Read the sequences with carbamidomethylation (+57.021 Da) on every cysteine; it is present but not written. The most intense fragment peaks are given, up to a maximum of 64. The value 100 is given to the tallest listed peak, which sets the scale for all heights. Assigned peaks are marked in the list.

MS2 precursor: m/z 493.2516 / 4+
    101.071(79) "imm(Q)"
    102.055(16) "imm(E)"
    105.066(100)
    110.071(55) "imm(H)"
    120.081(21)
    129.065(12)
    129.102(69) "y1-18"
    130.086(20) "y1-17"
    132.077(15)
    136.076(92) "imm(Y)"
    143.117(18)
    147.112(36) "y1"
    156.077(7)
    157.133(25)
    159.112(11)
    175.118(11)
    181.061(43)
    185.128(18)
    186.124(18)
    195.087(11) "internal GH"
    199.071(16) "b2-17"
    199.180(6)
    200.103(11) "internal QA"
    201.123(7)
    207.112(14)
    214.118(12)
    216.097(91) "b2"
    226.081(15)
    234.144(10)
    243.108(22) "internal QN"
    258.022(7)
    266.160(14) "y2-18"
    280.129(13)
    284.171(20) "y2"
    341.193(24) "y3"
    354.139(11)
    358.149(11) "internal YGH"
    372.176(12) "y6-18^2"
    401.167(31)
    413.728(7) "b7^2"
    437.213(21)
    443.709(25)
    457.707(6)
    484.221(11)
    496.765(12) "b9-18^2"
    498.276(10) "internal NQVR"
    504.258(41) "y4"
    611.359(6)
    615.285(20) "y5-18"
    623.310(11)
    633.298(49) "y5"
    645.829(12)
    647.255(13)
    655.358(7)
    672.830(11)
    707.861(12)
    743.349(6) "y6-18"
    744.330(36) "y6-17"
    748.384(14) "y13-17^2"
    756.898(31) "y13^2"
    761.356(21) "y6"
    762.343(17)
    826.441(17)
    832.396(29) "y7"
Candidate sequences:
* SQNQVRIPSQAQEYGHK (99%)
Modified residues: none
Chemical formula: C83H132N28O28
Precursor mass error: +0.4 ppm
Matched intensity: 60%
From protein: Semenogelin-2 (SEMG2, Q02383)
Location: 386-402
Organism: Homo sapiens
Precursor neutral mass: 1968.977 Da

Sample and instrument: Sampled organism(s): Homo sapiens. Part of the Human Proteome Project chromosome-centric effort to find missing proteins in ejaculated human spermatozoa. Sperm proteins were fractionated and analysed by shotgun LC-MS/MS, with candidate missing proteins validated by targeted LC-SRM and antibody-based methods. Experimental condition: material: ejaculated spermatozoa. The peptides come from proteins digested with trypsin. Fragmented using HCD.